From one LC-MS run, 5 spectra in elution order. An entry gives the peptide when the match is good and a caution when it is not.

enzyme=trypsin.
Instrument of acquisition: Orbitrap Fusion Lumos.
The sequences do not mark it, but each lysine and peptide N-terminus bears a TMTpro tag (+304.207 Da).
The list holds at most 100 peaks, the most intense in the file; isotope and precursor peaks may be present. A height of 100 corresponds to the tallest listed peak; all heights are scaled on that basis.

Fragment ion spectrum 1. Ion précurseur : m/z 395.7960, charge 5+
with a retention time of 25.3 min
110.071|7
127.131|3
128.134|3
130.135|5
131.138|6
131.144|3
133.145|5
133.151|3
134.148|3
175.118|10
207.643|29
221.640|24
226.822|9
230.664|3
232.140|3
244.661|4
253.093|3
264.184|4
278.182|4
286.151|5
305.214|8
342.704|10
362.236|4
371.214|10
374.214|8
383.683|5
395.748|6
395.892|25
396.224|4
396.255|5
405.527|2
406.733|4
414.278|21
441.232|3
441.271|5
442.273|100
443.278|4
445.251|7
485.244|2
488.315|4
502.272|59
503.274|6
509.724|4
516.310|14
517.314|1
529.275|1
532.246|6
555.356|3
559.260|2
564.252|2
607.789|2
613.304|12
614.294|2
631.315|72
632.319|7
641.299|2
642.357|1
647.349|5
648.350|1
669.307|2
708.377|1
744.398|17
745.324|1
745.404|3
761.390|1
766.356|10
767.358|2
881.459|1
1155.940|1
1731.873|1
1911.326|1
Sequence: GT(-18.01)AMNPVDHPHGGGEGR
Assignment confidence: 0.85
Close rivals: nothing close
PTMs: dehydration on T2 | Share of listed intensity explained: 21% | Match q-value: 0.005 | Order not shown by the fragments: T2-A3, D8-H9, G12-E15
Fragment ions: y1 +R 175.118 | y2 +G 232.140 | y6 532.246 | y7 +H 669.307 | y8 +P 766.356 | y8²⁺ 383.683 | y10²⁺ +DH 509.724 | y11²⁺ +V 559.260 | y12²⁺ +P 607.789 | y12³⁺ 405.527 | b1 +G 362.236 | b3 +T(-18.01)A 516.310 | b4 +M 647.349 | b5 +N 761.390 | a3 488.315 | imm H 110.071 | whole tag 305.214 | tag reporter 127.131 | tag reporter 128.134 | tag reporter 130.135 | tag reporter 131.138 | tag reporter 131.144 | tag reporter 133.145 | tag reporter 133.151 | tag reporter 134.148 | b3 iso1 517.314 | b4 iso1 648.350 | y8 iso1 767.358

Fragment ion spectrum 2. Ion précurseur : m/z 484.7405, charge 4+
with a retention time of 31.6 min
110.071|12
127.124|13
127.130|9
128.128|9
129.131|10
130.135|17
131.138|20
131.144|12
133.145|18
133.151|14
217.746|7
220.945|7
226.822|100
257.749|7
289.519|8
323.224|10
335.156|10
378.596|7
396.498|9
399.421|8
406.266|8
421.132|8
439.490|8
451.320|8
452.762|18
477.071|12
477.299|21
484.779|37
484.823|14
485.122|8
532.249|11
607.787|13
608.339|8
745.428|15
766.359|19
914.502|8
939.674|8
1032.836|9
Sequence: TAMNPVDHPHGGGEGR
Assignment confidence: 0.90
Close rivals: nothing close
PTMs: only the fixed ones | Share of listed intensity explained: 41% | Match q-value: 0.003 | Order not shown by the fragments: P5-H8, G11-R16
Fragment ions: y6 532.249 | y7²⁺ +H 335.156 | y8 +P 766.359 | y12²⁺ 607.787 | b1 +T 406.266 | b2 +A 477.299 | b3 +M 608.339 | imm H 110.071 | tag reporter 127.124 | tag reporter 127.130 | tag reporter 128.128 | tag reporter 129.131 | tag reporter 130.135 | tag reporter 131.138 | tag reporter 131.144 | tag reporter 133.145 | tag reporter 133.151

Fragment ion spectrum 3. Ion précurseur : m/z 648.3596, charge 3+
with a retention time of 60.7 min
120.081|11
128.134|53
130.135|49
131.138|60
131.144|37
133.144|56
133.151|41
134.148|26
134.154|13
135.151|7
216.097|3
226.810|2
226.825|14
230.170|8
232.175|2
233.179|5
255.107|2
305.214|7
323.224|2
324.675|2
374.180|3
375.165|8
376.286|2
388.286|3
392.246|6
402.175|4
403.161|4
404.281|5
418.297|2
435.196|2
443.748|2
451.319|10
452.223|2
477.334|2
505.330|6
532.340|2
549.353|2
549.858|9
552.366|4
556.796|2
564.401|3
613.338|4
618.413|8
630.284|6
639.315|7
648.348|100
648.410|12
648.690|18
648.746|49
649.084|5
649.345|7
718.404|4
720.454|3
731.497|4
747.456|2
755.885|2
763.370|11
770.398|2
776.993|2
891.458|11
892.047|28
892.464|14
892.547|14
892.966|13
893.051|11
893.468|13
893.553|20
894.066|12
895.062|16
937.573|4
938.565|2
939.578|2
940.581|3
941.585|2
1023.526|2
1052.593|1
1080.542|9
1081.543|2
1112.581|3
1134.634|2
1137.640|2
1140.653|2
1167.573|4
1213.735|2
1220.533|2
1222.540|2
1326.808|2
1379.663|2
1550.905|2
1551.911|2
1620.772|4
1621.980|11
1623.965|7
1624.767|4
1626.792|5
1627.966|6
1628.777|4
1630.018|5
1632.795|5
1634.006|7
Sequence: VQGEIPENADLK + a sodium ion in place of a proton (+21.982 Da) (site open)
Assignment confidence: 0.35
Close rivals: nothing close
Fragment ions: y1 +K 451.319 | y2 +L 564.401 | y5²⁺ +NAD(+21.98) 443.748 | y7 +PE 1112.581 | y7²⁺ 556.796 | y8²⁺ +I 613.338 | y11²⁺ +QGE 770.398 | b1 +V 404.281 | b2 +Q 532.340 | b4 +GE 718.404 | b10 1379.663 | a1 376.286 | whole tag 305.214 | tag reporter 128.134 | tag reporter 130.135 | tag reporter 131.138 | tag reporter 131.144 | tag reporter 133.144 | tag reporter 133.151 | tag reporter 134.148 | tag reporter 134.154 | tag reporter 135.151

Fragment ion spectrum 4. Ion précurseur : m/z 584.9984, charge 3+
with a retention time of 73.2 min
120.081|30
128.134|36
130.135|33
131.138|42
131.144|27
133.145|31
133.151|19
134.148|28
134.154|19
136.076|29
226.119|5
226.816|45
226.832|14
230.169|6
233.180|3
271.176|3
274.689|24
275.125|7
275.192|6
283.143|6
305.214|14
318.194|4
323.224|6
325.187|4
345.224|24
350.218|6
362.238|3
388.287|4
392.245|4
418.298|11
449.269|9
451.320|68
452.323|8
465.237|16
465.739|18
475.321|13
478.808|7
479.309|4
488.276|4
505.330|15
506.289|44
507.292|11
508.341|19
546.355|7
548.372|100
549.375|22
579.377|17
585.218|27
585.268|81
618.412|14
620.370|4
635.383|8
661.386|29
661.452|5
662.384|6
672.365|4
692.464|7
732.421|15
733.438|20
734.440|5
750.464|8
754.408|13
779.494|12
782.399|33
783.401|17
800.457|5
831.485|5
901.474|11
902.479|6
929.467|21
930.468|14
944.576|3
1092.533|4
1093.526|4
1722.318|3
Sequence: GSGP(+15.99)YFYLPK
Assignment confidence: 0.75
Close rivals: nothing close
Fragment ions: y1 +K 451.320 | y2 +P 548.372 | y2²⁺ 274.689 | y3 +L 661.452 | b1 +G 362.238 | b2 +S 449.269 | b3 +G 506.289 | b5 +P(+15.99)Y 782.399 | b6 +F 929.467 | b7 +Y 1092.533 | b3-H2O 488.276 | a5 754.408 | a6 901.474 | imm F 120.081 | imm Y 136.076 | whole tag 305.214 | tag reporter 128.134 | tag reporter 130.135 | tag reporter 131.138 | tag reporter 131.144 | tag reporter 133.145 | tag reporter 133.151 | tag reporter 134.148 | tag reporter 134.154 | y2²⁺ iso1 275.192 | y1 iso1 452.323 | b3 iso1 507.292 | y2 iso1 549.375 | b5 iso1 783.401 | a6 iso1 902.479 | b6 iso1 930.468

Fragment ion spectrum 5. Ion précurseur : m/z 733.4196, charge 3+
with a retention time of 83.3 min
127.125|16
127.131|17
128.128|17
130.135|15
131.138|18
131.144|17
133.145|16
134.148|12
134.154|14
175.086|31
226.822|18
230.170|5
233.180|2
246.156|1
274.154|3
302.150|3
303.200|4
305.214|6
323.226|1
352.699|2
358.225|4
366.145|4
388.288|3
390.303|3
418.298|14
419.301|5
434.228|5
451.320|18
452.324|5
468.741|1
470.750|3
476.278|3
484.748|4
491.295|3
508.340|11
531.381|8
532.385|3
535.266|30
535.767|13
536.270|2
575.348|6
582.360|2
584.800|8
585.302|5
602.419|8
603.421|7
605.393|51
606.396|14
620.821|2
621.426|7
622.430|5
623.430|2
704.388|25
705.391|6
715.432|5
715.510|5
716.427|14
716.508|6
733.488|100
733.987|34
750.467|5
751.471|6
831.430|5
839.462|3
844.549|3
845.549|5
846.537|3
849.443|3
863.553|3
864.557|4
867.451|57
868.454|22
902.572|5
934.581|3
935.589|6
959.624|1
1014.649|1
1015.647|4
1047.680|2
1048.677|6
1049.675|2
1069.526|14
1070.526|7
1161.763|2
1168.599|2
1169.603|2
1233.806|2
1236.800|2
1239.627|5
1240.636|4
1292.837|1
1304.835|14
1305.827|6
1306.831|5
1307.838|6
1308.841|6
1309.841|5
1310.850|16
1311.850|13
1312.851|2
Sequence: GNVEYW(+15.99)VALIQPGK
Assignment confidence: 0.90
Close rivals: nothing close
PTMs: oxidation on W6 | Share of listed intensity explained: 47% | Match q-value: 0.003 | Order not shown by the fragments: G1-N2, I10-Q11
Fragment ions: y1 +K 451.320 | y2 +G 508.340 | y3 +P 605.393 | y3²⁺ 303.200 | y5 +IQ 846.537 | y6 +L 959.624 | b2 +GN 476.278 | b3 +V 575.348 | b4 +E 704.388 | b5 +Y 867.451 | b6 +W(+15.99) 1069.526 | b7 +V 1168.599 | b8 +A 1239.627 | y4-NH3 716.427 | b5-H2O 849.443 | a5 839.462 | W(+15.99)V-CO internal 274.154 | W(+15.99)V internal 302.150 | YW(+15.99) internal 366.145 | whole tag 305.214 | tag reporter 127.125 | tag reporter 127.131 | tag reporter 128.128 | tag reporter 130.135 | tag reporter 131.138 | tag reporter 131.144 | tag reporter 133.145 | tag reporter 134.148 | tag reporter 134.154 | y1 iso1 452.324 | y3 iso1 606.396 | b4 iso1 705.391 | b5 iso1 868.454 | b6 iso1 1070.526 | b7 iso1 1169.603 | b8 iso1 1240.636